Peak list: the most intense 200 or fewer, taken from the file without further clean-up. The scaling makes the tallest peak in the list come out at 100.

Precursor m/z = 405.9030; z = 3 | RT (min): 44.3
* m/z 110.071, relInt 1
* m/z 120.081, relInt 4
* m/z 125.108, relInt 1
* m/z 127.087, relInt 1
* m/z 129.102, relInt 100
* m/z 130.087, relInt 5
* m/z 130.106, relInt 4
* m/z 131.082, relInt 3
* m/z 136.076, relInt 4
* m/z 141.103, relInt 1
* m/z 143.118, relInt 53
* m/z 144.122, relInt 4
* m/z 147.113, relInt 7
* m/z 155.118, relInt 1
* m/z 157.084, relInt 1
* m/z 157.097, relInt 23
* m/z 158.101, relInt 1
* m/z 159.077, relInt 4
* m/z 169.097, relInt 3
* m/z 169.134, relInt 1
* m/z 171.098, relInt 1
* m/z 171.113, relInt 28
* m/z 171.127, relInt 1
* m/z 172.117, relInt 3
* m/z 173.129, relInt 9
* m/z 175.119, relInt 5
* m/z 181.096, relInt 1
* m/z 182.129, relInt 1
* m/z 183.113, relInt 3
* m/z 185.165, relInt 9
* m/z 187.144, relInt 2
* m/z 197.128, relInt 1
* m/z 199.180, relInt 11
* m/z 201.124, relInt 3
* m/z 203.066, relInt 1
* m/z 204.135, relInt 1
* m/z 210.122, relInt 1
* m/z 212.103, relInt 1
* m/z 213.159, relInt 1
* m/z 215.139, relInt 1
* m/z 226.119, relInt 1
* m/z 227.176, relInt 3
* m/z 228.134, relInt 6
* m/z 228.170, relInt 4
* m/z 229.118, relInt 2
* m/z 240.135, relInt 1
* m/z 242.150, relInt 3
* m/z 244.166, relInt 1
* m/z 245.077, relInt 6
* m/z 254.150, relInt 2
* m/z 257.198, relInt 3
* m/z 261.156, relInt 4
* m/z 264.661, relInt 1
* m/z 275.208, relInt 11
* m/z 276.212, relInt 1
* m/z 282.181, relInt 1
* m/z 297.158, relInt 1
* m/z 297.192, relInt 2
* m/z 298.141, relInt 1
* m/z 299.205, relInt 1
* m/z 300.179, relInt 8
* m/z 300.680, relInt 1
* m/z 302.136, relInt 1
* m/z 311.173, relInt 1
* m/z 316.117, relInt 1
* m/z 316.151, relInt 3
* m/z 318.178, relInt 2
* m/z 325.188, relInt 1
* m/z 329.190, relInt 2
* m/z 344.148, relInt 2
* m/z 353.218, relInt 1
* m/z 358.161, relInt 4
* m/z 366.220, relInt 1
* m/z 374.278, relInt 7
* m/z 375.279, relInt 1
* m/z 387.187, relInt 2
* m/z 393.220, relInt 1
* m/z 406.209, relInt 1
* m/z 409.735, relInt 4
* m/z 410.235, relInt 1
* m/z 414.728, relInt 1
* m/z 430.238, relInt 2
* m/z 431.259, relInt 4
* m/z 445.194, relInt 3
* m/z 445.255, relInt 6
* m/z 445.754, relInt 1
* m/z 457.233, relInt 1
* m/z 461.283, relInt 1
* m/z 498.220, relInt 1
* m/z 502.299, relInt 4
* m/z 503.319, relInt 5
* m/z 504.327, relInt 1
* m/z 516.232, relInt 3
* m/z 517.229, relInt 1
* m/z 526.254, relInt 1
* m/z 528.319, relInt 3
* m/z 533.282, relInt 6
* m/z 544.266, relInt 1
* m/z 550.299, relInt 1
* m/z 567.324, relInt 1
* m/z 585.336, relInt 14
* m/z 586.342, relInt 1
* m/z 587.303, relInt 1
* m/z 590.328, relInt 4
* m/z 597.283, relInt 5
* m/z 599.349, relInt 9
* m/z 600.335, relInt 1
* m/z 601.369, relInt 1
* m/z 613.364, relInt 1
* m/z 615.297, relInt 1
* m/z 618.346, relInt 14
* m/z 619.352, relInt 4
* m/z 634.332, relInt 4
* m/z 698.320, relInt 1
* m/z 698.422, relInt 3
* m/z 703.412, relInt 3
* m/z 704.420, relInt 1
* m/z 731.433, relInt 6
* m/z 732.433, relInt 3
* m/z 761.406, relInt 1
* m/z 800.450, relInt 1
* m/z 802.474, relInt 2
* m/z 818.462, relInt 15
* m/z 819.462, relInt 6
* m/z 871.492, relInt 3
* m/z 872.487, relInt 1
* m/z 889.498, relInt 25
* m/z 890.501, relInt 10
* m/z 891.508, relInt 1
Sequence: GVAVASLDEVKK (almost certain)
Mods: none | Chemical formula: C53H94N14O18 | Theoretical neutral mass: 1214.6871 Da | Share of listed intensity explained: 71% | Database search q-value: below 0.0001 | Observed mass: 1214.687 Da | Residues the ladder does not order: G1-V2
Explained peaks:
129.102,a2
130.087,y1-NH3
130.106,a2 iso1
131.082,int(AS-CO)
143.118,int(VA-CO)
144.122,int(VA-CO) iso1
147.113,y1
157.097,b2
158.101,b2 iso1
159.077,int(AS)
171.113,int(VA)
172.117,int(VA) iso1
173.129,int(SL-CO)
183.113,int(SL-H2O)
201.124,int(SL)
210.122,b3-H2O
228.134,b3
228.170,int(VK)
229.118,int(LD)
242.150,int(AVA)
245.077,int(DE)
257.198,y2-H2O
275.208,y2
276.212,y2 iso1
298.141,int(SLD-H2O)
316.151,int(SLD)
344.148,int(DEV)
358.161,int(LDE)
366.220,y6++
374.278,y3
375.279,y3 iso1
387.187,int(ASLD)
409.735,y7++
410.235,y7++ iso1
445.194,int(SLDE)
445.255,y8++
445.754,y8++ iso1
457.233,int(LDEV)
503.319,y4
504.327,y4 iso1
600.335,y5-H2O
618.346,y5
619.352,y5 iso1
731.433,y6
732.433,y6 iso1
800.450,y7-H2O
818.462,y7
819.462,y7 iso1
871.492,y8-H2O
889.498,y8
890.501,y8 iso1
891.508,y8 iso2

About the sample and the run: Sample origin: Solanum lycopersicum. Conditions of this sample: strain: Micro-Tom; material: stamens from 10 mm floral buds. Cleavage enzyme: trypsin. The experiment used Q Exactive as its mass spectrometer.